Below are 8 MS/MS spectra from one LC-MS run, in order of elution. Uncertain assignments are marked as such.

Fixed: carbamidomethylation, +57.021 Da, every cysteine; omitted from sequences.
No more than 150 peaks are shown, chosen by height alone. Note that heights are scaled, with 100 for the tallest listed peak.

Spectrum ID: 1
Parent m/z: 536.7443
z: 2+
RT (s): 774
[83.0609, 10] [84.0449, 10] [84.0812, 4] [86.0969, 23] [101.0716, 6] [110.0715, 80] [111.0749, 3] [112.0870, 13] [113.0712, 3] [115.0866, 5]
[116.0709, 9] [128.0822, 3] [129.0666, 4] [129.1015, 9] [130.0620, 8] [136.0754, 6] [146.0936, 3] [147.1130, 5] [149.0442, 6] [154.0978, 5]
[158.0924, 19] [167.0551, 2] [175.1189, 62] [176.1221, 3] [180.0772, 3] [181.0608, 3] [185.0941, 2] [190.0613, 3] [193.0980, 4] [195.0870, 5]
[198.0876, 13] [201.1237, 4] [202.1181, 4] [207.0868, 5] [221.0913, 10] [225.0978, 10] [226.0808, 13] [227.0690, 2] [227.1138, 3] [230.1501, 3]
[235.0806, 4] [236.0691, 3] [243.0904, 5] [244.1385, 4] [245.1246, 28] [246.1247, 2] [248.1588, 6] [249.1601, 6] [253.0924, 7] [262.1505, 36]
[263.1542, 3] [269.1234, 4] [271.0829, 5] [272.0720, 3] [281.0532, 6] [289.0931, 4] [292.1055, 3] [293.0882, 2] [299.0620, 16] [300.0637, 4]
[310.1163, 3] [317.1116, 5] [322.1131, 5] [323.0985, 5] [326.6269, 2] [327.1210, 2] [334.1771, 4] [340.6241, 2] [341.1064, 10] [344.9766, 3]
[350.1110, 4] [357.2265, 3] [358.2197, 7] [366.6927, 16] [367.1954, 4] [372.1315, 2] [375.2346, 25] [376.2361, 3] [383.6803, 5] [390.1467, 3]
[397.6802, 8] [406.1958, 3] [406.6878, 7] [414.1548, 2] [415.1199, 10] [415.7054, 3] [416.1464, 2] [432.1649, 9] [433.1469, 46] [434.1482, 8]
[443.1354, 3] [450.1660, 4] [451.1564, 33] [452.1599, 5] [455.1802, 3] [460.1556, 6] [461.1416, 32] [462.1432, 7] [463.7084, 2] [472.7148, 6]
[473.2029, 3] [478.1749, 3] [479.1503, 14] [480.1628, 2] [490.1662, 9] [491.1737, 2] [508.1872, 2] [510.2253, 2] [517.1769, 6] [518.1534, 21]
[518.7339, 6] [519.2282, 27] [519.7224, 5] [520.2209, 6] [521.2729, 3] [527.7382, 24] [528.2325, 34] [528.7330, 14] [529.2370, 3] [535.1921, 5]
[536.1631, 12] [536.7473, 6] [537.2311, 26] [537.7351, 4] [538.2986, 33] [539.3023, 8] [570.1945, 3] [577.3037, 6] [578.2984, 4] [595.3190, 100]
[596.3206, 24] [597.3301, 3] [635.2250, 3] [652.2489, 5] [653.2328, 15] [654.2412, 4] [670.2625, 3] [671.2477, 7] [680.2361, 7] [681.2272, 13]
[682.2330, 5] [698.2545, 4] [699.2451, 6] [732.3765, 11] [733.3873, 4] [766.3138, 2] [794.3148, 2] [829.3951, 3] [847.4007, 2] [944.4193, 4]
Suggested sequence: QDD[-18.0106]HGYISR
Confidence in the match: 65%
Other possibilities: QD[-18.0106]DHGYISR (prob. 25%)
The fragments leave the site open.
From protein: Alpha-crystallin A chain (Cryaa, P24622)
Protein's organism: Mus musculus
Measured neutral mass: 1071.474 Da
Peak identities, taking the likeliest candidate:
y5+: 595.3190
imm(H): 110.0715
y1+: 175.1189
y2+: 262.1505
prec-NH3++: 528.2325
b4-NH3+: 461.1416
y2-NH3+: 245.1246
y3+: 375.2346
y5+ M+1: 596.3206
prec-H2O++: 527.7382
imm(L/I): 86.0969
y1-NH3+: 158.0924
y6++: 366.6927
prec-NH3++ M+1: 528.7330
imm(R-NH3): 112.0870
b6-NH3+: 681.2272
b2-H2O+: 226.0808
y6+: 732.3765
b3+: 341.1064
int. GY: 221.0913
imm(Q-NH3): 84.0449
y7-NH3++: 406.6878
b4-NH3+ M+1: 462.1432
b6-H2O+: 680.2361
imm(Y): 136.0754
y8++: 472.7148
b4-H2O+: 460.1556
b5-H2O+: 517.1769
y5-H2O+: 577.3037
a1+: 101.0716
prec++: 536.7473
int. HG: 195.0870
int. D[-18.0106]H-CO: 207.0868
b3-H2O+: 323.0985
b6-NH3+ M+1: 682.2330
y2-H2O+: 244.1385
b6+: 698.2545
int. GY-CO: 193.0980
y6++ M+1: 367.1954
int. IS: 201.1237
y5-NH3+: 578.2984
int. D[-18.0106]H: 235.0806
int. GYI: 334.1771
y8+: 944.4193
int. DD[-18.0106]H: 350.1110
y3+ M+1: 376.2361
imm(H) M+1: 111.0749
y7-H2O++: 406.1958
y3-H2O+: 357.2265
y2+ M+1: 263.1542
prec-NH3++ M+2: 529.2370
y1+ M+1: 176.1221
int. D[-18.0106]HG: 292.1055
y7+: 829.3951
y4-NH3+: 521.2729
b2-NH3+: 227.0690
y8-H2O++: 463.7084
b6-H2O++: 340.6241
b7-NH3+: 794.3148

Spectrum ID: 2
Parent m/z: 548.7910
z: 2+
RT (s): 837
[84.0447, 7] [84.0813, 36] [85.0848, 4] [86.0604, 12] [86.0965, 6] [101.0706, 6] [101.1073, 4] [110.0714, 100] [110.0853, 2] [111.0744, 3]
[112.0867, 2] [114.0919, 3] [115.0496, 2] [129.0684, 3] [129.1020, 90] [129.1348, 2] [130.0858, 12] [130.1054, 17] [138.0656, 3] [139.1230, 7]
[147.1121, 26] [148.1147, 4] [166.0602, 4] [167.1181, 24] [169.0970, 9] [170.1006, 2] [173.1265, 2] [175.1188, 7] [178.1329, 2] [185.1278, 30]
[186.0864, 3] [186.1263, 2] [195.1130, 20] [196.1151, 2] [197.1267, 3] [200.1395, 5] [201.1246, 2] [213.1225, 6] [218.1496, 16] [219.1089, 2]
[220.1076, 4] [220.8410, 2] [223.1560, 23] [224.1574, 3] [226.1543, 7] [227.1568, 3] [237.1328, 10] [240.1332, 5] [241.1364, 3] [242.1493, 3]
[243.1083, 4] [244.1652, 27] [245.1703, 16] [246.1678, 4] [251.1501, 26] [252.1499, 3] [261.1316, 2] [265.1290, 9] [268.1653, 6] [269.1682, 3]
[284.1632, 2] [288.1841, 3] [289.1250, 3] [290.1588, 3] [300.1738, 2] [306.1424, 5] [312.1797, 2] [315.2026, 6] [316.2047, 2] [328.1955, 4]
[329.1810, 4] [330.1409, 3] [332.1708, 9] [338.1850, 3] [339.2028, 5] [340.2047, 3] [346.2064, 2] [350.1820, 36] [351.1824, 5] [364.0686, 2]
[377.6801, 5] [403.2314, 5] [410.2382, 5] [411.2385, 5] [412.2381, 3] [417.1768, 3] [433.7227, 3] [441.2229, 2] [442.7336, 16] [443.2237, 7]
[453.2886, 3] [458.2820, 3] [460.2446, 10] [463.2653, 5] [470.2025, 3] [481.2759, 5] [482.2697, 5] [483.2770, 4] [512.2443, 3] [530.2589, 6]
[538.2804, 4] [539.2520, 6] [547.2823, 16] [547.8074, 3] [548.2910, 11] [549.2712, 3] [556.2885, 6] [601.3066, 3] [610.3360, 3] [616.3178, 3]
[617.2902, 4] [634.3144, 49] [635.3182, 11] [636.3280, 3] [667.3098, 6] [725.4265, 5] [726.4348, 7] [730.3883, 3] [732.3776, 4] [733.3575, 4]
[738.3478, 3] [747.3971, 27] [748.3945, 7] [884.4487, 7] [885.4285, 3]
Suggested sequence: [+42.0106]-AVHLSSGGQAK
Confidence in the match: 85%
Formula: C46H77N15O16
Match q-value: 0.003
From protein: Gamma-crystallin S (Crygs, O35486)
Protein's organism: Mus musculus
Measured neutral mass: 1095.567 Da
Peak identities:
imm(H): 110.0714
y1-H2O+: 129.1020
y7+: 634.3144
b3+: 350.1820
imm(K-NH3): 84.0813
a2+: 185.1278
y8+: 747.3971
y1+: 147.1121
int. HL: 251.1501
int. HL-CO: 223.1560
b2-H2O+: 195.1130
y1-H2O+ M+1: 130.1054
y2+: 218.1496
y9++: 442.7336
a1+: 86.0604
y1-NH3+: 130.0858
y7+ M+1: 635.3182
int. VH: 237.1328
y5+: 460.2446
b3-H2O+: 332.1708
y9+: 884.4487
y5-NH3+: 443.2237
imm(Q-NH3): 84.0447
y8+ M+1: 748.3945
imm(Q): 101.0706
imm(L/I): 86.0965
y6-NH3+: 530.2589
b2+: 213.1225
b4+: 463.2653
b3+ M+1: 351.1824
y2-H2O+: 200.1395
y4+: 403.2314
int. GGQ: 243.1083
imm(K-NH3) M+1: 85.0848
y3-NH3+: 329.1810
b8-H2O+: 733.3575
y3-H2O+: 328.1955
y7-NH3+: 617.2902
y1+ M+1: 148.1147
imm(K): 101.1073
int. HL-CO M+1: 224.1574
imm(H) M+1: 111.0744
int. SGGQ: 330.1409
int. GQ: 186.0864
y9-H2O++: 433.7227
b2-H2O+ M+1: 196.1151
y3+: 346.2064
y2-NH3+: 201.1246
int. GG: 115.0496

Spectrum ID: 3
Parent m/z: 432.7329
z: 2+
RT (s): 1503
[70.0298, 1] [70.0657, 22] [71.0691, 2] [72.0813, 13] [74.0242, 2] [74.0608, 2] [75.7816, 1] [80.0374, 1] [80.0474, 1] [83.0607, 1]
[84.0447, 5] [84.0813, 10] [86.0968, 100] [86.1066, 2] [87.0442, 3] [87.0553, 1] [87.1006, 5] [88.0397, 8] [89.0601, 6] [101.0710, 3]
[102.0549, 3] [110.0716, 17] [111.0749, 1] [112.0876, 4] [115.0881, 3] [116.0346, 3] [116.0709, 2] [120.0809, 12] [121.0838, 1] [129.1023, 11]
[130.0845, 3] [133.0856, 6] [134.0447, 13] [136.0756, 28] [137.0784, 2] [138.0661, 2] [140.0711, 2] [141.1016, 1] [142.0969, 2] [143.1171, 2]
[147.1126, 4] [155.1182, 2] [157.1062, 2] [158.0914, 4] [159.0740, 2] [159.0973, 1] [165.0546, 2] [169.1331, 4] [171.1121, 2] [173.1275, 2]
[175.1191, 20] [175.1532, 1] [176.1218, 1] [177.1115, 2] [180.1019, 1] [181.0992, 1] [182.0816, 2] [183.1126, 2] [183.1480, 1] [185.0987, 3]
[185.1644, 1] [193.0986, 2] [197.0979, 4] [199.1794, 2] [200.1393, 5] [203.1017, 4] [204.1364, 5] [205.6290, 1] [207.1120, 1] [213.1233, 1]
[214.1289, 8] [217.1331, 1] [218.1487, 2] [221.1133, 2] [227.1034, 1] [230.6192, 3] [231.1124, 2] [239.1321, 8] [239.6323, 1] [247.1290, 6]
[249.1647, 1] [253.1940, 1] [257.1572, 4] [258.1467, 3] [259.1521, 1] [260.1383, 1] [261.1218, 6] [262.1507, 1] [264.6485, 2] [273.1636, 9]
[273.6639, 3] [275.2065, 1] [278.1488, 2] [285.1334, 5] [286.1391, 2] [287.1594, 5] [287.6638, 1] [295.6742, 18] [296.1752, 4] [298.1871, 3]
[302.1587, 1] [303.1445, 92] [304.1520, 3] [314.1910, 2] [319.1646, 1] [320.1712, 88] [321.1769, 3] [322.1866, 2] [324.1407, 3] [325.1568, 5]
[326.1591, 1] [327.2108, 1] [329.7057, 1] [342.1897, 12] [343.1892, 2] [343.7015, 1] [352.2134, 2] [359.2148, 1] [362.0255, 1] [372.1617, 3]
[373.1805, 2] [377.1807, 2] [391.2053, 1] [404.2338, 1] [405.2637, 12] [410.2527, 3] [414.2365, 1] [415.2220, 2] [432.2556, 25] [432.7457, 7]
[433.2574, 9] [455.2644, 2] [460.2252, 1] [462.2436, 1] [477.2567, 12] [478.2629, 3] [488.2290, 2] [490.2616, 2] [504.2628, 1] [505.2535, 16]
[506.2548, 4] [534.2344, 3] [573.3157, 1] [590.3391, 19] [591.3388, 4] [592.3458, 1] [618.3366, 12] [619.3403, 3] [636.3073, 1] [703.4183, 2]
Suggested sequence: GRQYLLD
Confidence in the match: 45%
Measured neutral mass: 863.451 Da
Peak identities:
imm(L/I): 86.0968
imm(Y): 136.0756
a5+: 590.3391
b4+: 505.2535
y1+: 134.0447
a4+: 477.2567
b5+: 618.3366
b3+: 342.1897
imm(D): 88.0397
b2+: 214.1289
y2+: 247.1290
b3-NH3+: 325.1568
imm(Q-NH3): 84.0447
a5+ M+1: 591.3388
imm(R-NH3): 112.0876
b4+ M+1: 506.2548
y1-H2O+: 116.0346
imm(Q): 101.0710
b5+ M+1: 619.3403
a4+ M+1: 478.2629
a3+: 314.1910
b4-NH3+: 488.2290
imm(Y) M+1: 137.0784
b3-NH3+ M+1: 326.1591
a5+ M+2: 592.3458

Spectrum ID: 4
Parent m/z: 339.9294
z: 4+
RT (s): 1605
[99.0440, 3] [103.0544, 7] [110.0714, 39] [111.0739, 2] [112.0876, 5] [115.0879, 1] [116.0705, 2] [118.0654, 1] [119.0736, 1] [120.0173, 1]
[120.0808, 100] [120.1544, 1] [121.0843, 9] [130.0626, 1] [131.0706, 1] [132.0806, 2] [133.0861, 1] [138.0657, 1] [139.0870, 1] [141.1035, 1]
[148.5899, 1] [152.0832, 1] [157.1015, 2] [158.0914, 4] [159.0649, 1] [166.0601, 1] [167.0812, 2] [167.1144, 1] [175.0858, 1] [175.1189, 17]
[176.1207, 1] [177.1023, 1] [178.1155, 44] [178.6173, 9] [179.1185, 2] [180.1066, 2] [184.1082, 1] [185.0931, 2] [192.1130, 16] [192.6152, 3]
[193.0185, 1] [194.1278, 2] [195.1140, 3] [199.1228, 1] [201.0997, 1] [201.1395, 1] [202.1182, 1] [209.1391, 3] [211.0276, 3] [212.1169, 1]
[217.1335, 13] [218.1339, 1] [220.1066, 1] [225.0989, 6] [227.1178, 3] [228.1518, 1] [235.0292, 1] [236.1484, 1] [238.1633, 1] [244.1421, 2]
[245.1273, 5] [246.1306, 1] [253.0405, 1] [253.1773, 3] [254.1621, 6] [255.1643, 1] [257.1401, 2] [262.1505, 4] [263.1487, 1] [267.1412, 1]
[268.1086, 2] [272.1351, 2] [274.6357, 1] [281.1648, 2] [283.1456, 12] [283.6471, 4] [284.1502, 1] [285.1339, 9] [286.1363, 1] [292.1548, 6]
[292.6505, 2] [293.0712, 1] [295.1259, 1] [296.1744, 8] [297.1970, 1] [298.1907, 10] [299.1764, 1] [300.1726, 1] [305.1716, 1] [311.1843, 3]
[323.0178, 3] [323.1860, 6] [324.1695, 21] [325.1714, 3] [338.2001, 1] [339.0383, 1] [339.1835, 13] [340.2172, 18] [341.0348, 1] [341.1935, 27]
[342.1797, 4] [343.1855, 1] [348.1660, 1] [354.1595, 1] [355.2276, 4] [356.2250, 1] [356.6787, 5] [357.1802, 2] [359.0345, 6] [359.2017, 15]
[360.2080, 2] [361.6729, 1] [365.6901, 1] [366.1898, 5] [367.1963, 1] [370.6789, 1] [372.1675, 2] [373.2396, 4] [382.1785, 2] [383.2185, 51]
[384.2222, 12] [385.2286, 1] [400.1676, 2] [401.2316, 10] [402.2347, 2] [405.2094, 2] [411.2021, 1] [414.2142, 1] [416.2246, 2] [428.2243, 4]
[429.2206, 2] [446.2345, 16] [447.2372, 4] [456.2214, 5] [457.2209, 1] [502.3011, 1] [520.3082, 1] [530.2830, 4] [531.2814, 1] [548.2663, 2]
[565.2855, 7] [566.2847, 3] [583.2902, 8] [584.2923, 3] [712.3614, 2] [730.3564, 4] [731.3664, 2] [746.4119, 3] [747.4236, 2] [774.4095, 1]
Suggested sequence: not identified
Measured neutral mass: 1355.688 Da

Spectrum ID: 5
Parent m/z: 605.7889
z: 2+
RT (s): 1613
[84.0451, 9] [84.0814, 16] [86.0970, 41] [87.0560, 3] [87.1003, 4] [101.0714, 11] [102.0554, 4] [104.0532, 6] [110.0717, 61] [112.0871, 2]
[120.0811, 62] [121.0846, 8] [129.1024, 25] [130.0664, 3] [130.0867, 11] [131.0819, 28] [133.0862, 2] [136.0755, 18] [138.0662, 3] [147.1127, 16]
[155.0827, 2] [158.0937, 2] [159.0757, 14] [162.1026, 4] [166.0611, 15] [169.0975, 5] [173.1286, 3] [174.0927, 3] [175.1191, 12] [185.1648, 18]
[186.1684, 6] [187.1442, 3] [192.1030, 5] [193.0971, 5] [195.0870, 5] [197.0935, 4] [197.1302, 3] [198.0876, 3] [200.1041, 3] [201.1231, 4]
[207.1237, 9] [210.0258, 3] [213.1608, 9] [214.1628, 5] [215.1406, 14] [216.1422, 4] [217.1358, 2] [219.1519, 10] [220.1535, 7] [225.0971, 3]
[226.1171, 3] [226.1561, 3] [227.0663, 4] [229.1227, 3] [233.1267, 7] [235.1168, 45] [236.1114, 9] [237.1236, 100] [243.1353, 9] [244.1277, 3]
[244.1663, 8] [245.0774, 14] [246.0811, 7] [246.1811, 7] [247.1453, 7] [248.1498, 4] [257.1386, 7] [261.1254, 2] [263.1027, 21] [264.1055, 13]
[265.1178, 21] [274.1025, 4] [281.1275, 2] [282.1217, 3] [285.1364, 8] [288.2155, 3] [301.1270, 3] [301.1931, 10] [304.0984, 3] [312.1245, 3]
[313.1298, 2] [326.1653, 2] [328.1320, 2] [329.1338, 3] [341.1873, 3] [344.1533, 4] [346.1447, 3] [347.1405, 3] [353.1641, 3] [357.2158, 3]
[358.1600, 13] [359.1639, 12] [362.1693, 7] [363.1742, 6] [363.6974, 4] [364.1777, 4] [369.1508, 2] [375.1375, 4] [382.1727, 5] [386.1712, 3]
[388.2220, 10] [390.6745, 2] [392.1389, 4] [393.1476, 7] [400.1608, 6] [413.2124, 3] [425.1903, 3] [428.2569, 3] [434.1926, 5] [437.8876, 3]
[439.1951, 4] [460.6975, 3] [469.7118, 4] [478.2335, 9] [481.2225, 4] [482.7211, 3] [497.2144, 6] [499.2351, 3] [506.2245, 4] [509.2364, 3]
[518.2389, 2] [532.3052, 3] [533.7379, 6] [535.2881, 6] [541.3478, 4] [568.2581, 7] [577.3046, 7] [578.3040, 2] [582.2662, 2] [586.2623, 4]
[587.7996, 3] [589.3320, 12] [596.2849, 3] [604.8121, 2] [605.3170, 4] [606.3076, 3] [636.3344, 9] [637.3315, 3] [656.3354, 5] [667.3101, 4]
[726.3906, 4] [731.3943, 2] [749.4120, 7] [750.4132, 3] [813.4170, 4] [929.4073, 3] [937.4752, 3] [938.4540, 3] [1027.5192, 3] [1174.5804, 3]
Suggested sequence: SADGMLTFSGPK
Confidence in the match: 85%
Formula: C52H83N13O18S
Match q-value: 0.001
From protein: Alpha-crystallin A chain (Cryaa, P24622)
Protein's organism: Mus musculus
Measured neutral mass: 1209.563 Da
Peak identities:
imm(F): 120.0811
imm(L/I): 86.0970
a2+: 131.0819
y1-H2O+: 129.1024
imm(K-NH3): 84.0814
y1+: 147.1127
b2+: 159.0757
y1-NH3+: 130.0867
y4+: 388.2220
y6+: 636.3344
imm(F) M+1: 121.0846
y2+: 244.1663
y7+: 749.4120
y5+: 535.2881
imm(M): 104.0532
imm(L/I) M+1: 87.1003
b3+: 274.1025
y2-H2O+: 226.1561
y7+ M+1: 750.4132
y9+: 937.4752
int. DGM: 304.0984
y7-H2O+: 731.3943
y10-NH3++: 518.2389

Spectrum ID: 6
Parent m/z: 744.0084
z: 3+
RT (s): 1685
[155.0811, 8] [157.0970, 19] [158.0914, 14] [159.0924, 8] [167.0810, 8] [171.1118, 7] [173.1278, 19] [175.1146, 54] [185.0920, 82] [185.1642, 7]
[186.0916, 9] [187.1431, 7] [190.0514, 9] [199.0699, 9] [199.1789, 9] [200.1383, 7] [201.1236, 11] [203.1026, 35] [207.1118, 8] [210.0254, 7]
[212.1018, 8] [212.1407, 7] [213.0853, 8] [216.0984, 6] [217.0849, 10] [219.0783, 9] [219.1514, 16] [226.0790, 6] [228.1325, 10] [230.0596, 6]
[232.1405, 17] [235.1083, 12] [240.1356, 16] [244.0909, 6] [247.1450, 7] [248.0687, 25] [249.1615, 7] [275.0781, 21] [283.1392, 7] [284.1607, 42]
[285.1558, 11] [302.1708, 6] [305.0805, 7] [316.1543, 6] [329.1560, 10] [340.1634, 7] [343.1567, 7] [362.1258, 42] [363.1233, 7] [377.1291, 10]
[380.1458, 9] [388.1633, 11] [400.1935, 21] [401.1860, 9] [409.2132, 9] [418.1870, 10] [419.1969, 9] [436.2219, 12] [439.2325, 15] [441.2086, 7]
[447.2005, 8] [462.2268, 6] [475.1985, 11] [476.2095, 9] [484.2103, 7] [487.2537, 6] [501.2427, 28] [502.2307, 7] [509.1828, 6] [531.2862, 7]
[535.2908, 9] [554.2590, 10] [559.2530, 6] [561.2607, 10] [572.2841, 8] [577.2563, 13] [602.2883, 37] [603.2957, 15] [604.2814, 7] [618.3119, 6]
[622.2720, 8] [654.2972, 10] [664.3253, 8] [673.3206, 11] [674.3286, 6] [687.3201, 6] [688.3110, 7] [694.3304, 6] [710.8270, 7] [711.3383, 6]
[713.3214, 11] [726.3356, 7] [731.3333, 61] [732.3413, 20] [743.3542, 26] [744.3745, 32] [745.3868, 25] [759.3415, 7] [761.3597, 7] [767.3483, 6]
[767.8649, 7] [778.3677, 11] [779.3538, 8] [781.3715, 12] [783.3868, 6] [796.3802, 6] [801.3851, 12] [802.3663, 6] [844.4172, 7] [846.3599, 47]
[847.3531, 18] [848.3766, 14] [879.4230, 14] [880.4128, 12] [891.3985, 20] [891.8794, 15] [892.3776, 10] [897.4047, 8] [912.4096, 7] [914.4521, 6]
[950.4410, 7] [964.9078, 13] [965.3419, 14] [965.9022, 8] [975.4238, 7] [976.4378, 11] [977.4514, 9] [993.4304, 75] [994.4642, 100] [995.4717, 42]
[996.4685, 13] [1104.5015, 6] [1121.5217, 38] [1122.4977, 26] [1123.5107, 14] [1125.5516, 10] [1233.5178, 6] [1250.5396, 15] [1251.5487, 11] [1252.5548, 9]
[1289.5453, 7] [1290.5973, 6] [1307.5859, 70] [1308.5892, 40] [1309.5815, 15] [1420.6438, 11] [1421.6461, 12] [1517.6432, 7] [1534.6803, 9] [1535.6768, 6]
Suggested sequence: TTVFSCNLGEKFDETTAD[-18.0106]GR
Confidence in the match: 90%
Formula: C94H144N26O35S
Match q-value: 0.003
From protein: Fatty acid-binding protein 5 (Fabp5, Q05816)
Protein's organism: Mus musculus
Measured neutral mass: 2229.003 Da
Peak identities:
b2-H2O+: 185.0920
y9+: 993.4304
y12+: 1307.5859
y7+: 731.3333
y8+: 846.3599
b3-H2O+: 284.1607
y12+ M+1: 1308.5892
y10+: 1121.5217
y6+: 602.2883
b2+: 203.1026
y5+: 501.2427
int. SC: 248.0687
int. CN: 275.0781
y4+: 400.1935
y7+ M+1: 732.3413
y16++: 891.3985
int. TV-CO: 173.1278
y2+: 232.1405
int. VF-CO: 219.1514
y6+ M+1: 603.2957
y12+ M+2: 1309.5815
y1-NH3+: 158.0914
int. FS: 235.1083
int. TV: 201.1236
int. CNL: 388.1633
int. NLG: 285.1558
int. SCNL: 475.1985
y7-H2O+: 713.3214
y3+: 329.1560
int. NL: 228.1325
y12++: 654.2972
y10++: 561.2607
int. FS-CO: 207.1118
int. VF: 247.1450
int. LG: 171.1118
y5-NH3+: 484.2103
int. NL-CO: 200.1383
y9-H2O+: 975.4238
y14++: 767.8649
y14-NH3++: 759.3415
b3+: 302.1708
y10-NH3+: 1104.5015
int. FSCN: 509.1828
int. SC-H2O: 230.0596

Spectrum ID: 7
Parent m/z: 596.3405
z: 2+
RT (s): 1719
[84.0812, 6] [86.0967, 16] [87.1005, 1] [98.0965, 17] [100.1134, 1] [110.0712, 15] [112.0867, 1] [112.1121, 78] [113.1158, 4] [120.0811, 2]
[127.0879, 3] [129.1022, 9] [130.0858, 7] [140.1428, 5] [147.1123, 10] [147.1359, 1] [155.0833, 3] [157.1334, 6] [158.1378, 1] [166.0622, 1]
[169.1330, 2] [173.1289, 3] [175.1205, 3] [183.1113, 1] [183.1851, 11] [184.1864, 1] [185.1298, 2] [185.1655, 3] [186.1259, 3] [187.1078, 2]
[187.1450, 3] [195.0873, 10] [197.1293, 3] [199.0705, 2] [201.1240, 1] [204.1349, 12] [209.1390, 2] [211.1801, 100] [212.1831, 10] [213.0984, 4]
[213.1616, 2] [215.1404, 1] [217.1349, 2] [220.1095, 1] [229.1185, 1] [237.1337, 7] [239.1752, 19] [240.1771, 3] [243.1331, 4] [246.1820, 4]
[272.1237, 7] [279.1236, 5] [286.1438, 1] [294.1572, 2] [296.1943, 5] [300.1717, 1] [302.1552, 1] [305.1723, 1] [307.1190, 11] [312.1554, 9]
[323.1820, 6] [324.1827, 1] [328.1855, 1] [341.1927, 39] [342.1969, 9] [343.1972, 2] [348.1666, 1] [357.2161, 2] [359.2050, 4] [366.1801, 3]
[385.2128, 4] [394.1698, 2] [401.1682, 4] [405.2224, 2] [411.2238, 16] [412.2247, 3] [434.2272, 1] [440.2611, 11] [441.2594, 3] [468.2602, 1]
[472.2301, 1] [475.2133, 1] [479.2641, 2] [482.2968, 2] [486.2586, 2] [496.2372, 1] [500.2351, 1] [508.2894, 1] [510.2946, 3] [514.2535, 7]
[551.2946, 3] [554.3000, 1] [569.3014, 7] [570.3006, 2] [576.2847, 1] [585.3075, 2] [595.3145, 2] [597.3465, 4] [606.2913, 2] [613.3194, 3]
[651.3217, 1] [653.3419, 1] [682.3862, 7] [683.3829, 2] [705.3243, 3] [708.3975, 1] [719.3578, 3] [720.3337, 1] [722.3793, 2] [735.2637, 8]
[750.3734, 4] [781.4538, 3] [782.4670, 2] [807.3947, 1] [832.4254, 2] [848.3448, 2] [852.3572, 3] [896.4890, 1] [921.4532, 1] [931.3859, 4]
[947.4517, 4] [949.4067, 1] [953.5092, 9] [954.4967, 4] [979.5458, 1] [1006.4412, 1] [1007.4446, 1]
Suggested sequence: [+26.0157]-VLGDVIEVHGK
Confidence in the match: 90%
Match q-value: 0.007
From protein: Alpha-crystallin B chain (Cryab, P23927)
Protein's organism: Mus musculus
Measured neutral mass: 1190.666 Da
Peak identities:
a2+: 211.1801
y3+: 341.1927
b2+: 239.1752
a1+: 98.0965
imm(L/I): 86.0967
b4+: 411.2238
imm(H): 110.0712
y2+: 204.1349
y4+: 440.2611
y1+: 147.1123
a2+ M+1: 212.1831
int. HG: 195.0873
y9+: 953.5092
y1-H2O+: 129.1022
y3+ M+1: 342.1969
int. GDV: 272.1237
int. VH: 237.1337
y6+: 682.3862
y5+: 569.3014
y1-NH3+: 130.0858
y3-H2O+: 323.1820
imm(K-NH3): 84.0812
b3+: 296.1943
int. IE: 243.1331
y7+: 781.4538
b5+: 510.2946
b4+ M+1: 412.2247
int. VI-CO: 185.1655
b2+ M+1: 240.1771
y5-H2O+: 551.2946
int. VI: 213.1616
int. VH-CO: 209.1390
a5+: 482.2968
y2-NH3+: 187.1078
int. VHG: 294.1572
y5+ M+1: 570.3006
int. IEVH: 479.2641
y3+ M+2: 343.1972
int. EV: 229.1185
int. IE-CO: 215.1404
y8+: 896.4890
y3-H2O+ M+1: 324.1827
int. EV-CO: 201.1240
imm(L/I) M+1: 87.1005
int. DVI: 328.1855

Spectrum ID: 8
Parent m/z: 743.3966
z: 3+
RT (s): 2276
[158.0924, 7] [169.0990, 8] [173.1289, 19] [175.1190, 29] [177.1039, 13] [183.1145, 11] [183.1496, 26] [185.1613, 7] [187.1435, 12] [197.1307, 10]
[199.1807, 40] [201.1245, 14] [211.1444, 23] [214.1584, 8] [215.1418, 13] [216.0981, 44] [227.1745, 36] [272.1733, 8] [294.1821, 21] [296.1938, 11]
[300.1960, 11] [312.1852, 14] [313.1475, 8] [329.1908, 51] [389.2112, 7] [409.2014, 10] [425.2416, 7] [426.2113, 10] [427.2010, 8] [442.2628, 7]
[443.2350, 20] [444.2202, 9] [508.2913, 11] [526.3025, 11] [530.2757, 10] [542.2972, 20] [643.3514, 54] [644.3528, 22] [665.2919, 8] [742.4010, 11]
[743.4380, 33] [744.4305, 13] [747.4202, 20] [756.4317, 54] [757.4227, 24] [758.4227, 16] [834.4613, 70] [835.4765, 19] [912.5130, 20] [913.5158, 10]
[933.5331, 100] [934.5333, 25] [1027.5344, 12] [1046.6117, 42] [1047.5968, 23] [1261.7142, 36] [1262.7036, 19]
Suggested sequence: VDPLTITSSLSSDGVLTVNGPR
Confidence in the match: 90%
Formula: C95H162N26O35
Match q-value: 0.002
From protein: Alpha-crystallin B chain (Cryab, P23927)
Protein's organism: Mus musculus
Measured neutral mass: 2227.168 Da
Peak identities:
y6+: 643.3514
y7+: 756.4317
y3+: 329.1908
y1+: 175.1190
y6+ M+1: 644.3528
y5+: 542.2972
y9+: 912.5130
y4+: 443.2350
y10+: 1027.5344
y9+ M+1: 913.5158
y4-NH3+: 426.2113
y2+: 272.1733
b4+: 425.2416
y1-NH3+: 158.0924

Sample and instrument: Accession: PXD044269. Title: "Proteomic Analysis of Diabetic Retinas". Biological source: Mus musculus. Conditions of this sample: strain: C57BL/6J; material: retina; extract: global proteome (no glycan enrichment). The sample was digested using trypsin. Run on LTQ Orbitrap Velos, fragmented with HCD.